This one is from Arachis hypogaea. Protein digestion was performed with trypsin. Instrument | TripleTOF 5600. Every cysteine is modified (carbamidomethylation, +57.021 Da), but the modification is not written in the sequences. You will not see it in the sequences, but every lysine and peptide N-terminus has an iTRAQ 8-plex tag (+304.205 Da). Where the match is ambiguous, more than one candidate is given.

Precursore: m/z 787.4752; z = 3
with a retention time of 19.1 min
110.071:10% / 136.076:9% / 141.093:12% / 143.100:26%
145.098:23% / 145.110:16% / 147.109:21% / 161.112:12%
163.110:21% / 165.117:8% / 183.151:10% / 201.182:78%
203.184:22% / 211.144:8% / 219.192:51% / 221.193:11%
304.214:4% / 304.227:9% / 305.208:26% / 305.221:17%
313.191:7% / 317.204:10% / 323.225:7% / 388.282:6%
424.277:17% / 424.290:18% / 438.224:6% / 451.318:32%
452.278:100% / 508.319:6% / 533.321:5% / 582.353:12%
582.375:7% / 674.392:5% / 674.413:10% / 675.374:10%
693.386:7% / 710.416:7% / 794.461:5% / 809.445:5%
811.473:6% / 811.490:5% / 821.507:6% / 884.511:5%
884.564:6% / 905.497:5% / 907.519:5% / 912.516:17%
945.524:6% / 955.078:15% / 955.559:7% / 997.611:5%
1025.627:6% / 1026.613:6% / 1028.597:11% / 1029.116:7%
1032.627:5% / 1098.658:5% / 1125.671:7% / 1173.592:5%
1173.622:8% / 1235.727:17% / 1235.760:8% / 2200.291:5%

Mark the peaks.
y1 451.318; y2 582.353; y3 710.416; y4 811.473; y5 912.516; y8 1235.727; y12^2 955.078; b1 452.278; b4 693.386; b5 1125.671; b12^2 955.559; b4-H2O 675.374; a1 424.290; int. PGSK 674.413

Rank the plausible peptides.
FPGSKPILTTQMK [confident, 99%]

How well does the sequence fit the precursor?
The mass error is -1.2 ppm, as the calculated m/z is 787.4761.

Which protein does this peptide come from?
Carbamoyl phosphate synthase arginine-specific large chain, chloroplastic (Ahy_A07g036603, A0A445CGJ6), residues 422 to 434 (not unique: other genes encoding it, 5).

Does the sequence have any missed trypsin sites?
No missed sites.